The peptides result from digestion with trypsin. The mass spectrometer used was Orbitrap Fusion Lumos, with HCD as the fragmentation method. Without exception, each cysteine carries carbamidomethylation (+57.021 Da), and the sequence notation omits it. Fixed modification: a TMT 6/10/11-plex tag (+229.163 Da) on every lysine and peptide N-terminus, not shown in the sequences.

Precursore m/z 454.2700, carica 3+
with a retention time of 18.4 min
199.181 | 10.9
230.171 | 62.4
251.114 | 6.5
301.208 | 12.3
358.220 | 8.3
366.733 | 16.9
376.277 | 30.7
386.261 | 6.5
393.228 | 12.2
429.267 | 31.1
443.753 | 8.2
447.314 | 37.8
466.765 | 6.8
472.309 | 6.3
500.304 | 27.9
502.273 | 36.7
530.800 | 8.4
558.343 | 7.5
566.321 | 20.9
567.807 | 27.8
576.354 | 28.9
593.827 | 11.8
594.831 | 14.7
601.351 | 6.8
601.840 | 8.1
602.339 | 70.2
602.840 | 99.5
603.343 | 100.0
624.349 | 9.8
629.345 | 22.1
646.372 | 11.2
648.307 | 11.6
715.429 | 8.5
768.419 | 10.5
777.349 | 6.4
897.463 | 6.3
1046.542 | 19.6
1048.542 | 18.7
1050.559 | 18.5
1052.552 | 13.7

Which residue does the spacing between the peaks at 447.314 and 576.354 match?
Observed 129.040, residue mass 129.043, matched to glutamate (E).

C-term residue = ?
K, lysine.

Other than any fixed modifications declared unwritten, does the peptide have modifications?
No reportable modification.

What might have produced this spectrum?
1) AQAEREAK (0.99)

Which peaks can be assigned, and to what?
230.171 → whole tag
301.208 → b1
358.220 → y4-NH3 2+
366.733 → y4 2+
376.277 → y1
393.228 → b5 2+
429.267 → b2
447.314 → y2
472.309 → a3
500.304 → b3
530.800 → y7 2+
558.343 → y3-H2O
576.354 → y3
601.351 → a4
629.345 → b4
715.429 → y4-NH3
768.419 → b5-NH3
897.463 → b6-NH3

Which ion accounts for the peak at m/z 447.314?
The peak at m/z 447.314 comes from y2, that is, the last 2 residues (AK), charge 1+.

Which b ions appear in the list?
b1, b2, b3, b4 and b5.

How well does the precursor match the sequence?
By calculation the m/z is 454.2698, which means an error of +0.4 ppm.

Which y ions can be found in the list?
y1, y2, y3, y4 and y7.